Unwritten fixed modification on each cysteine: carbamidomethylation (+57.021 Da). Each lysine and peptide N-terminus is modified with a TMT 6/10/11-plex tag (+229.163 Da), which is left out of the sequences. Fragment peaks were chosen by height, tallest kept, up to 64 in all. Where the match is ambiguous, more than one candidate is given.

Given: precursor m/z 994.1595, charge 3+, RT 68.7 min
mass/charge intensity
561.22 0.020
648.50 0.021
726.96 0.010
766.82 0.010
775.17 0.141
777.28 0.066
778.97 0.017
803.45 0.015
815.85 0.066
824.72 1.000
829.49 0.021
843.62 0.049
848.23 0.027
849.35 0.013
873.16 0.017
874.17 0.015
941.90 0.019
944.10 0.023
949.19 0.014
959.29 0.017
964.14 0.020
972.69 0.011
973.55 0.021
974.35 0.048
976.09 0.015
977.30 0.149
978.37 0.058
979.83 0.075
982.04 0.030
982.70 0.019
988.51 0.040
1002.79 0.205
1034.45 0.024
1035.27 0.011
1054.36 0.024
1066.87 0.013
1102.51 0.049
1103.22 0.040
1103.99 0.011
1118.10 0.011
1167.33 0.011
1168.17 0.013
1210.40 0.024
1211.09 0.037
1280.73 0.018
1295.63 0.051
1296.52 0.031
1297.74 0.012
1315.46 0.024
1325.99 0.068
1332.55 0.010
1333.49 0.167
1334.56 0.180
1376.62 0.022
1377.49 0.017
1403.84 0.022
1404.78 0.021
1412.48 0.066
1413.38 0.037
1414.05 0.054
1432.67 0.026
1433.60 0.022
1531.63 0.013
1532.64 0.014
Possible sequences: {"TTESEAEGPSDVPRPGPAVAGPLNSCR": "99%"}
Modified residues: only the fixed ones | Formula: C121[13C]4H203N36[15N]O45S | Monoisotopic mass: 2979.4559 Da | Precursor error: +0.3 ppm | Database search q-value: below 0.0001 | Protein match: F-box only protein 41 (Fbxo41, Q6NS60) | Species: Mus musculus | Residues whose order the peaks leave open: T1-E3, S4-E5, P9-D11, P13-R14, P15-A18, V19-C26
Annotated peaks:
- y(15)(2+), 775.17
- b(5), 777.28
- y(16)(2+), 824.72
- b(14)(2+), 843.62
- b(6), 848.23
- b(6) iso1, 849.35
- y(9), 973.55
- b(7), 977.30
- b(7) iso1, 978.37
- y(20)(2+), 1002.79
- b(8), 1034.45
- b(8) iso1, 1035.27
- y(22)(2+), 1102.51
- y(24)(2+), 1210.40
- y(13), 1295.63
- y(13) iso1, 1296.52
- b(11)-18, 1315.46
- b(11), 1333.49
- b(26)(2+), 1403.84
- b(12), 1432.67
- b(12) iso1, 1433.60

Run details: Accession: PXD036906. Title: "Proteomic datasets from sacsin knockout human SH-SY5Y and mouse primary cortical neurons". Source species: Mus musculus. Proteolytic enzyme: trypsin. Fragmentation used: CID. Fragment tolerance: 0.5 m/z.